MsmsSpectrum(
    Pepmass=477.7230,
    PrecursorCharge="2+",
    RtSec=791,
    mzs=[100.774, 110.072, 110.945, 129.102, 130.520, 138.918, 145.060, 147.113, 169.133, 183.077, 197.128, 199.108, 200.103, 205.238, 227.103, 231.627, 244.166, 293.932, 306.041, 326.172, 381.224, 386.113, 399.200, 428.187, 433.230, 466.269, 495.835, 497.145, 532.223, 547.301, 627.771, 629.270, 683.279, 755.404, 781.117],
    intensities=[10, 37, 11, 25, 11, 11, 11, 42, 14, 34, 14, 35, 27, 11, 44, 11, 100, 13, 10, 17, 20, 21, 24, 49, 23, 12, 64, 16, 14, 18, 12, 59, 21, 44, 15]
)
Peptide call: VPEPC[Trioxidation]HPK
P(correct): 0.90
Molecular formula: C40H63N11O14S | Calculated monoisotopic mass: 953.4277 Da
Peak labels:
110.072,imm. H
129.102,y1-H2O
147.113,y1
169.133,a2
197.128,b2
199.108,PE-CO internal
227.103,PE internal
244.166,y2
326.172,b3
381.224,y3
386.113,PC[Trioxidation]H internal
428.187,y7(2+)
532.223,y4
629.270,y5

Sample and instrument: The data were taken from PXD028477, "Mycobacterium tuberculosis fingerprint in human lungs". Species in the dataset: Homo sapiens and Mycobacterium tuberculosis H37Rv. Proof-of-concept study testing whether pulmonary tuberculosis can be diagnosed from exhaled breath condensate (EBC) by detecting Mycobacterium tuberculosis lipids, lipoarabinomannan and proteins. Label-free proteomics compared individual EBCs from smear-positive adult TB patients and culture- or smear-positive children with healthy adults, healthy children and adults with bacterial pneumonia, and followed some children during anti-TB treatment. Sample conditions: material: exhaled breath condensate; extract: total protein, trypsin digest. Digest: trypsin. Instrument | Q Exactive HF-X.